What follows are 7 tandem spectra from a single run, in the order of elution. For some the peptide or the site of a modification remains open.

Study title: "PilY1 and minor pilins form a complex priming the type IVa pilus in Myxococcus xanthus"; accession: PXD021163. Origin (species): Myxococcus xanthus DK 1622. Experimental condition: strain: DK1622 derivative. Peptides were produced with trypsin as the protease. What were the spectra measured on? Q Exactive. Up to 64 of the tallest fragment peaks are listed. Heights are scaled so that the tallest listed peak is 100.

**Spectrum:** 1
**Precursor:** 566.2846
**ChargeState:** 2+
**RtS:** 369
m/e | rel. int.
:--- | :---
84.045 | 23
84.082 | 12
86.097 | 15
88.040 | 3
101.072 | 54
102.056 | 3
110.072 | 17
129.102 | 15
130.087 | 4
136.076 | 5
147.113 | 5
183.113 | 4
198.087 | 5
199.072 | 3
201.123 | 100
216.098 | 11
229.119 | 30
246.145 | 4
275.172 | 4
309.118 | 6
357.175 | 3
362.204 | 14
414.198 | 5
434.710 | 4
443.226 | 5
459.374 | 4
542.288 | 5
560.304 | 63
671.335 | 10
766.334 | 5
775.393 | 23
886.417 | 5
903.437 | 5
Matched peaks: 147.113 y1 +K; 275.172 y2 +Q; 362.204 y3 +S; 560.304 y5 +PT; 775.393 y7 +SQ; 229.119 b2 +DL; 357.175 b3 +Q; 129.102 y1-H2O; 130.087 y1-NH3; 542.288 y5-H2O; 671.335 y6-NH3; 886.417 y8-NH3; 443.226 y8-H2O(2+); 88.040 a1; 201.123 a2; 198.087 internal QS-H2O; 216.098 internal QS; 414.198 internal SQPT; 84.045 Imm-Q-NH3; 84.082 Imm-K-NH3; 86.097 Imm-L/I; 101.072 Imm-Q
What it could be: {"DLQSQPTSQK": "99%"}
Formula: C46H78N14O19
Theoretical neutral mass: 1130.5568 Da
Matched intensity: 87%
Stretches of unproven order: D1-L2, S4-Q5, P6-T7

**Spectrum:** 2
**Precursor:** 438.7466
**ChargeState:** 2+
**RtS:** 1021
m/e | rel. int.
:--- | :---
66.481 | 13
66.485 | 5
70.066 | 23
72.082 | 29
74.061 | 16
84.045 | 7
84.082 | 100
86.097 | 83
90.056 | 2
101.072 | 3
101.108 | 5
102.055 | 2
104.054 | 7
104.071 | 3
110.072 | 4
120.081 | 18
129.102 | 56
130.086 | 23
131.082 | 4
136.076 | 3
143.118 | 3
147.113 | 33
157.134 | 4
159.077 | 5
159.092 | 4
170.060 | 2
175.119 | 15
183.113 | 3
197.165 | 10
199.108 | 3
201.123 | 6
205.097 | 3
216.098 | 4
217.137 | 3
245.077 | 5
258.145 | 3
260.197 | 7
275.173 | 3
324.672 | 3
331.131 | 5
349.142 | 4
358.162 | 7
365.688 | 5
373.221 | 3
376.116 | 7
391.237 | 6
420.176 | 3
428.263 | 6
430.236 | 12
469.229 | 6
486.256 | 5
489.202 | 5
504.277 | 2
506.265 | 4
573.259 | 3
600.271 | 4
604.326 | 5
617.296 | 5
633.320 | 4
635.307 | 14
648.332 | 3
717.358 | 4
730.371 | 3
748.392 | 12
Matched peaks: 147.113 y1 +K; 260.197 y2 +I; 391.237 y3 +M; 506.265 y4 +D; 635.307 y5 +E; 748.392 y6 +I; 486.256 b4; 617.296 b5 +M; 129.102 y1-H2O; 130.086 y1-NH3; 469.229 b4-NH3; 600.271 b5-NH3; 101.108 a1; 430.236 parent-NH3(2+); 358.162 internal IED; 376.116 internal EDM; 489.202 internal IEDM; 84.045 Imm-E-H2O; 84.082 Imm-K-NH3; 86.097 Imm-L/I; 102.055 Imm-E; 104.054 Imm-M
What it could be: {"KIEDMIK": "99%"}
Formula: C38H69N9O12S
Theoretical neutral mass: 875.4786 Da
Matched intensity: 62%
Stretches of unproven order: none

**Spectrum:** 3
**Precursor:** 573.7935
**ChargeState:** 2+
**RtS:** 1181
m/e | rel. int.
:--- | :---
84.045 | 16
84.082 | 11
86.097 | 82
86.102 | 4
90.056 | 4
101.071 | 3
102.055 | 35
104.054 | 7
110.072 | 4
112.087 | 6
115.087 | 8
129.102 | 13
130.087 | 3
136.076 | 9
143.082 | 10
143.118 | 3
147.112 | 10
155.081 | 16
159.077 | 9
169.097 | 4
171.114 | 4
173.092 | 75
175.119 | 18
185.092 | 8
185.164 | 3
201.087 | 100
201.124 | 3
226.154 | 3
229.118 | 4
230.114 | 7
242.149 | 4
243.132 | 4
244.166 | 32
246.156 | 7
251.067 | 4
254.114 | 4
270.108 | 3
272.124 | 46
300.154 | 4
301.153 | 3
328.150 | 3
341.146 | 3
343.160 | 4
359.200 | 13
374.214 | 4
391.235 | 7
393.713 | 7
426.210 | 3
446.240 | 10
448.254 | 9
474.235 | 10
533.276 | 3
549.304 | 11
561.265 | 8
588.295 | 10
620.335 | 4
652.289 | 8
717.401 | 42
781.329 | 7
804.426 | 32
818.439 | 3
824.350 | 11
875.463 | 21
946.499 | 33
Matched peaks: 147.112 y1 +K; 244.166 y2 +P; 391.235 y3 +F; 448.254 y4 +G; 549.304 y5 +T; 620.335 y6 +A; 717.401 y7 +P; 359.200 y7(2+); 804.426 y8 +S; 875.463 y9 +A; 946.499 y10 +A; 201.087 b2 +AE; 272.124 b3 +A; 343.160 b4 +A; 129.102 y1-H2O; 130.087 y1-NH3; 226.154 y2-H2O; 393.713 y8-H2O(2+); 254.114 b3-H2O; 173.092 a2; 115.087 internal AA-CO; 143.082 internal AA; 159.077 internal AS; 169.097 internal PA; 185.092 internal SP; 230.114 internal AAS; 474.235 internal PATGF; 84.045 Imm-E-H2O; 84.082 Imm-K-NH3; 102.055 Imm-E
What it could be: {"AEAASPATGFPK": "99%"}
Formula: C51H79N13O17
Theoretical neutral mass: 1145.5717 Da
Matched intensity: 68%
Stretches of unproven order: A1-E2

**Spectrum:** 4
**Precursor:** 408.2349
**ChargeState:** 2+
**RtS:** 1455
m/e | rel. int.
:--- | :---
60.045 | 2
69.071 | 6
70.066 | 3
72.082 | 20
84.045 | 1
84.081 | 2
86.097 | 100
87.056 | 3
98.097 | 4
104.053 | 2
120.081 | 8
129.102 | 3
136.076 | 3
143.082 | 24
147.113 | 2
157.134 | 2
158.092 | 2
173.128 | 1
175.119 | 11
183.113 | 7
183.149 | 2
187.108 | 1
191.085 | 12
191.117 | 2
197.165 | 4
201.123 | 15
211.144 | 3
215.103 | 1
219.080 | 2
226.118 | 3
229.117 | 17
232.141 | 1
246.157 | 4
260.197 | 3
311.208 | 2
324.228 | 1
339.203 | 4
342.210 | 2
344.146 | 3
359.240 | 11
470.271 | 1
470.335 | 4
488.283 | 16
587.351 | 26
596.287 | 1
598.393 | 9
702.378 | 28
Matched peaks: 175.119 y1 +R; 246.157 y2 +A; 359.240 y3 +I; 488.283 y4 +E; 587.351 y5 +V; 702.378 y6 +D; 229.117 b2 +ID; 158.092 y1-NH3; 342.210 y3-NH3; 470.271 y4-H2O; 201.123 a2; 187.108 internal DV-CO; 215.103 internal DV; 344.146 internal DVE; 72.082 Imm-V; 84.045 Imm-E-H2O; 86.097 Imm-L/I
What it could be: {"IDVEIAR": "80%", "LDVEALR": "10%", "LDVELAR": "5%"}

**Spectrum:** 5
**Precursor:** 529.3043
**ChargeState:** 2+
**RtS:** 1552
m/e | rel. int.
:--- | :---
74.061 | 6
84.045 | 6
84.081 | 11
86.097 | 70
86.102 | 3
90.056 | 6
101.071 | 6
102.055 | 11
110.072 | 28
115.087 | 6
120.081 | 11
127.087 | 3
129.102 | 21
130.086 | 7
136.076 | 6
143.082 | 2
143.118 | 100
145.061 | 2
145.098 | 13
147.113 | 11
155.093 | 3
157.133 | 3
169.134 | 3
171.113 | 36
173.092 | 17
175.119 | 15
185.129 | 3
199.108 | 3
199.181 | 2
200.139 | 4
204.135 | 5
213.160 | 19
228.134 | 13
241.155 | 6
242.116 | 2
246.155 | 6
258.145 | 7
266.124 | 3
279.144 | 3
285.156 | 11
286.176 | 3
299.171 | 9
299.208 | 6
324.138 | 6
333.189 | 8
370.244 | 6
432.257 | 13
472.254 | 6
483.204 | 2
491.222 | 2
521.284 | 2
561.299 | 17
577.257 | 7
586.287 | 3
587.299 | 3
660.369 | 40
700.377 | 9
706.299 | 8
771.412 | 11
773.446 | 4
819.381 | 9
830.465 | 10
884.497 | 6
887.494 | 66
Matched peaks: 175.119 y1 +R; 333.189 y3 +GT; 432.257 y4 +V; 561.299 y5 +E; 660.369 y6 +V; 773.446 y7 +I; 887.494 y9 +GG; 171.113 b2 +AV; 228.134 b3 +G; 285.156 b4 +G; 143.118 a2; 200.139 a3; 213.160 internal IV; 258.145 internal VGT; 74.061 Imm-T; 84.045 Imm-E-H2O; 86.097 Imm-L/I; 102.055 Imm-E
What it could be: {"AVGGIVEVGTR": "99%"}
Formula: C45H80N14O15
Theoretical neutral mass: 1056.5928 Da
Matched intensity: 59%
Stretches of unproven order: A1-V2, G9-T10

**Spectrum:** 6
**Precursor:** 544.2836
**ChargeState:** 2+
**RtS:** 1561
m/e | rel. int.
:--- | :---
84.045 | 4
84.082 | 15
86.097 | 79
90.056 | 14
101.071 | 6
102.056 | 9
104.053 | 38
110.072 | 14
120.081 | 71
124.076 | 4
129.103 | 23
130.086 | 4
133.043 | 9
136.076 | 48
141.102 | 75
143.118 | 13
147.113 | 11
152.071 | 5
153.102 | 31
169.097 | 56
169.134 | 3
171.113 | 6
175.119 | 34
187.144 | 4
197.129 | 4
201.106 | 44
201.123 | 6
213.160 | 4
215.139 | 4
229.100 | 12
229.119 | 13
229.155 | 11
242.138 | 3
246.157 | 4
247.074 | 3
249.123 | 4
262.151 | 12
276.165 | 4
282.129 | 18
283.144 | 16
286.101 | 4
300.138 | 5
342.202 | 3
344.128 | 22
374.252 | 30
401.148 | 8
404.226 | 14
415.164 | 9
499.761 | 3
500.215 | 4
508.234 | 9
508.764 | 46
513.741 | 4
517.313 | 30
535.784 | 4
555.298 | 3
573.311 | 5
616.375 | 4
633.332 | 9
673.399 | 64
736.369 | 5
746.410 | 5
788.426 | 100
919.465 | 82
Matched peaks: 175.119 y1 +R; 276.165 y2 +T; 404.226 y3 +Q; 517.313 y4 +L; 616.375 y5 +V; 673.399 y6 +G; 788.426 y7 +D; 919.465 y8 +M; 508.764 y9(2+) +P; 169.097 b2 +AP; 300.138 b3 +M; 415.164 b4 +D; 499.761 y9-H2O(2+); 282.129 b3-H2O; 141.102 a2; 201.106 internal PM-CO; 213.160 internal VL; 229.100 internal PM; 247.074 internal MD; 344.128 internal PMD; 401.148 internal PMDG; 500.215 internal PMDGV; 84.045 Imm-Q-NH3; 86.097 Imm-L/I; 101.071 Imm-Q; 104.053 Imm-M
What it could be: {"APMDGVLQTR": "99%"}
Formula: C45H78N14O15S
Theoretical neutral mass: 1086.5492 Da
Matched intensity: 63%
Stretches of unproven order: none

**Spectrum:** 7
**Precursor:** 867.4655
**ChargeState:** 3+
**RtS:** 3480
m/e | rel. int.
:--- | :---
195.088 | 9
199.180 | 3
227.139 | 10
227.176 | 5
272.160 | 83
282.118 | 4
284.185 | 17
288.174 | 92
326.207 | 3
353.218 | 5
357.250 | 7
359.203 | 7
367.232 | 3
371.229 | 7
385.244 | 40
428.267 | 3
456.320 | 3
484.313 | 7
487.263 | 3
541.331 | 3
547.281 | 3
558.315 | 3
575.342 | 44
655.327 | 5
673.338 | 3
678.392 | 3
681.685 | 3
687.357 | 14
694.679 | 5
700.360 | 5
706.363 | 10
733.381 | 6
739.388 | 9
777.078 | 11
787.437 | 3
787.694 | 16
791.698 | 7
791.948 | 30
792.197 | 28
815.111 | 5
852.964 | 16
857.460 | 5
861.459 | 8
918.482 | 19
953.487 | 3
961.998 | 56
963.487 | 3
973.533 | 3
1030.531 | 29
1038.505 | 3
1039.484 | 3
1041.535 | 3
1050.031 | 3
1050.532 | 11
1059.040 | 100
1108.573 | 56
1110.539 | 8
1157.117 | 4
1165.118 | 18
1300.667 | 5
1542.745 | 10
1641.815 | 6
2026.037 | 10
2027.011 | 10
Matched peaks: 428.267 y3 +PRR; 575.342 y4 +F; 288.174 y4(2+); 852.964 y15(2+); 918.482 y16(2+) +M; 961.998 y17(2+) +S; 1030.531 y18(2+) +H; 1059.040 y19(2+) +G; 1108.573 y20(2+) +V; 1165.118 y21(2+) +L; 777.078 y21(3+); 272.160 b3 +SAI; 385.244 b4 +L; 484.313 b5 +V; 541.331 b6 +G; 678.392 b7 +H; 953.487 b10 +SMG; 1300.667 b13 +SFI; 2026.037 b20; 558.315 y4-NH3; 673.338 y5-NH3; 857.460 y7-NH3; 1050.031 y19-H2O(2+); 1050.532 y19-NH3(2+); 367.232 b4-H2O; 357.250 a4; 456.320 a5; 861.459 parent-H2O(3+); 195.088 internal GH; 199.180 internal IL-CO; 227.176 internal IL; 282.118 internal GHS
What it could be: {"SAILVGHSMGSFIAQQVALDFPRR": "90%"}
Formula: C116H186N34O32S
Theoretical neutral mass: 2599.3693 Da
Matched intensity: 73%
Stretches of unproven order: S1-I3, S11-I13, A14-D20, P22-R24